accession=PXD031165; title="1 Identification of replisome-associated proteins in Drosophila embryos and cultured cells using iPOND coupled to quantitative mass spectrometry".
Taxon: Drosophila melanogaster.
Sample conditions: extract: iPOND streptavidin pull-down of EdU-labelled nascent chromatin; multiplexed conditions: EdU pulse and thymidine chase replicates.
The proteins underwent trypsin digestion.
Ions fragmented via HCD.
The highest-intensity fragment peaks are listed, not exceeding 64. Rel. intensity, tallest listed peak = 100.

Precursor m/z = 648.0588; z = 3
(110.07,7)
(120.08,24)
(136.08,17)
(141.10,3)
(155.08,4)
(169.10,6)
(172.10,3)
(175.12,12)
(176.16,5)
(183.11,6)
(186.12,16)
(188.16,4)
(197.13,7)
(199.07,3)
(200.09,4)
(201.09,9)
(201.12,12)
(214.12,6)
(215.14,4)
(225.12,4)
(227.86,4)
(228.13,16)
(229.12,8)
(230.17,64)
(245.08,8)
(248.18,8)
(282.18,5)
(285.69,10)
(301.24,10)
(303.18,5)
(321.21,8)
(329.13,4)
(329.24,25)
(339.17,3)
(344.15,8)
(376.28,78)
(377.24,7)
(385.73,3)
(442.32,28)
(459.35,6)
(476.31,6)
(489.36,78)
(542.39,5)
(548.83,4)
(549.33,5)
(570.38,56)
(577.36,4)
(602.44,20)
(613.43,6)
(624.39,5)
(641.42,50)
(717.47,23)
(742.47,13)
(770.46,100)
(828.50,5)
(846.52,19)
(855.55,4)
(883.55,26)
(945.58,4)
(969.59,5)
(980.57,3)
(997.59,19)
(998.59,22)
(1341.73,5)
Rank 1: (tmt)-VLQAELNVEDIIK(tmt) - very strong
Modifications: a TMT 6/10/11-plex tag on the N-terminus and a TMT 6/10/11-plex tag on K13
Chemical formula: C82[13C]8H154N18[15N]2O26
Calculated mass: 1941.1552 Da
Mass error: -0.3 ppm
Backbone bonds with an ion: 12 of 12
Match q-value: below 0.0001
Protein's organism: Drosophila melanogaster
Order not shown by the fragments: none
Fragment annotation: y1 at 376.28, y2 at 489.36, y3 at 602.44, y4 at 717.47, y5 at 846.52, y6 at 945.58, b1 at 329.24, b2 at 442.32, b3 at 570.38, b4 at 641.42, b5 at 770.46, b6 at 883.55, b7 at 997.59, y5-H2O at 828.50, b4-NH3 at 624.39, b7-NH3 at 980.57, a1 at 301.24, a3 at 542.39, a4 at 613.43, a5 at 742.47, a6 at 855.55, a7 at 969.59, int NV-CO at 186.12, int AE at 201.09, int VE-CO at 201.12, int NV at 214.12, int LN at 228.13, int VE at 229.12, int ED at 245.08, int VED at 344.15, cleaved tag at 230.17, b7 13C at 998.59